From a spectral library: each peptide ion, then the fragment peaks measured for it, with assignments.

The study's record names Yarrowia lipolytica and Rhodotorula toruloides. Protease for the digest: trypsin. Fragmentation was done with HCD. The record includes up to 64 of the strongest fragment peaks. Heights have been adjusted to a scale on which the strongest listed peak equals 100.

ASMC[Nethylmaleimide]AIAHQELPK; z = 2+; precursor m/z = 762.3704
<pre>
> 244.165 = 100 = y2
> 822.446 = 62 = y7
> 1280.574 = 61 = b11
> 1167.493 = 41 = b10
> 751.409 = 38 = y6
> 935.529 = 35 = y8
> 1234.627 = 33 = y10
> 1006.568 = 32 = y9
> 922.431 = 31
> 579.288 = 28
> 272.106 = 26 = b3-H2O
> 683.335 = 25 = y11++
> 921.428 = 22
> 617.814 = 20 = y10++
> 753.367 = 18 = precursor-H2O++
> 226.154 = 17 = y2-H2O
> 614.352 = 16 = y5
> 726.856 = 16 = y12++
> 991.465 = 15
> 1021.501 = 15
> 850.390 = 15
> 357.249 = 14 = y3
> 129.101 = 13 = y1-H2O
> 589.210 = 13 = b5
> 692.372 = 12
> 201.068 = 12
> 1038.446 = 12 = b9
> 910.392 = 11 = b8
> 508.250 = 11 = HQEL internal
> 920.426 = 11
> 518.172 = 10 = b4
> 147.112 = 10 = y1
> 466.205 = 10 = AHQE internal
> 1020.493 = 10
> 500.161 = 10 = b4-H2O
> 120.080 = 10
> 148.226 = 9
> 1122.510 = 9
> 1252.581 = 9 = a11
> 178.317 = 9
> 1365.653 = 9 = y11
> 849.388 = 8
> 110.070 = 8 = imm(H)
> 878.385 = 8
> 148.213 = 8
> 561.214 = 8 = a5
> 571.202 = 7 = b5-H2O
> 431.143 = 7 = MC[Nethylmaleimide]A internal
> 503.791 = 7 = y9++
> 300.103 = 7 = C[Nethylmaleimide]A internal
> 332.107 = 6 = MC[Nethylmaleimide]-CO internal
> 371.193 = 6 = QEL internal
> 486.291 = 6 = y4
> 1139.498 = 6 = a10
> 360.104 = 6 = MC[Nethylmaleimide] internal
> 348.167 = 6
> 490.178 = 6 = a4
> 1206.578 = 6
> 395.166 = 6 = HQE internal
> 175.119 = 6
> 159.076 = 5 = b2
> 684.287 = 5 = b6-H2O
> 745.363 = 5
> 209.103 = 5 = AH internal
</pre>
ID confidence: 99%

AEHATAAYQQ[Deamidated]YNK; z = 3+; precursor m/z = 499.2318
<pre>
> 136.075 = 100 = imm(Y)
> 420.766 = 85
> 705.299 = 62
> 652.305 = 48 = b7
> 553.263 = 23 = y4
> 664.295 = 22 = y5-NH3
> 681.321 = 20 = y5
> 181.096 = 19
> 292.129 = 18 = YQ internal
> 581.268 = 18 = b6
> 816.331 = 14
> 591.256 = 11
> 424.219 = 11 = y3
> 844.380 = 10 = y6
> 563.259 = 9 = b6-H2O
> 480.872 = 9
> 815.366 = 9 = b8
> 833.361 = 8
> 261.155 = 8 = y2
> 480.774 = 8
> 436.924 = 7
> 634.294 = 7 = b7-H2O
> 129.102 = 7 = y1-H2O
> 275.102 = 7
> 535.253 = 7 = y9-H2O++
> 408.181 = 6
> 490.201 = 6
> 688.276 = 6
> 510.230 = 5 = b5
> 492.217 = 5 = b5-H2O
> 663.312 = 5
> 394.192 = 5
> 414.183 = 5 = y6-NH3++
> 338.146 = 5 = b3
> 624.313 = 5 = a7
> 312.658 = 5
> 504.226 = 5
> 418.914 = 5
> 420.865 = 4
> 147.044 = 4
> 332.158 = 4
> 207.112 = 4
> 147.112 = 3 = y1
> 403.175 = 3
> 422.694 = 3 = y6++
> 119.048 = 3
> 226.119 = 3
> 178.313 = 3
> 408.675 = 3
> 417.181 = 2
> 136.087 = 2
> 421.173 = 2 = YQQ[Deamidated] internal
> 277.140 = 2
> 827.354 = 2 = y6-NH3
> 809.352 = 2
> 264.135 = 2 = YQ-CO internal
> 481.693 = 2
> 452.224 = 2
> 360.855 = 2
> 438.918 = 2
> 438.850 = 2
> 1072.474 = 2 = b10
> 405.673 = 2
> 278.053 = 2
</pre>
ID confidence: 99%

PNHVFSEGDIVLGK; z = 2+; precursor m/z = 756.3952
<pre>
> 1064.560 = 100 = y10
> 650.848 = 54 = y12++
> 349.161 = 46 = b3
> 1163.626 = 43 = y11
> 747.883 = 41 = precursor-NH3++
> 204.133 = 35 = y2
> 317.218 = 35 = y3
> 448.230 = 34 = b4
> 712.860 = 31
> 1195.568 = 29 = b11
> 917.492 = 27 = y9
> 110.071 = 23 = imm(H)
> 1096.503 = 23 = b10
> 747.389 = 21 = precursor-H2O++
> 983.419 = 20 = b9
> 416.287 = 17 = y4
> 379.172 = 17
> 707.869 = 15 = y13++
> 1300.688 = 15 = y12
> 1308.657 = 14 = b12
> 595.300 = 12 = b5
> 492.214 = 12 = b9++
> 529.370 = 11 = y5
> 548.756 = 10 = b10++
> 701.419 = 10 = y7
> 237.133 = 10 = HV internal
> 147.112 = 9 = y1
> 431.203 = 9 = b4-NH3
> 420.235 = 9 = a4
> 129.101 = 9 = y1-H2O
> 738.877 = 8
> 748.366 = 8
> 195.076 = 7 = b2-NH3
> 830.458 = 7 = y8
> 332.135 = 7 = b3-NH3
> 212.102 = 7 = b2
> 280.103 = 6
> 186.123 = 6 = y2-H2O
> 209.139 = 6 = HV-CO internal
> 430.219 = 6 = b4-H2O
> 811.375 = 5 = b7
> 966.396 = 5 = b9-NH3
> 984.454 = 5
> 655.842 = 5
> 178.317 = 5
> 1365.684 = 5 = b13
> 1178.546 = 5 = b11-NH3
> 598.293 = 5 = b11++
> 682.327 = 4 = b6
> 885.407 = 4
> 403.209 = 4
> 252.108 = 4 = NH internal
> 918.482 = 4
> 1097.534 = 4
> 130.085 = 4 = y1-NH3
> 262.094 = 4
> 351.177 = 4 = NHV internal
> 690.346 = 4
> 699.357 = 3 = y13-NH3++
> 331.152 = 3 = b3-H2O
> 583.269 = 3
> 321.166 = 3 = a3
> 690.836 = 3
> 118.281 = 3
</pre>
ID confidence: 99%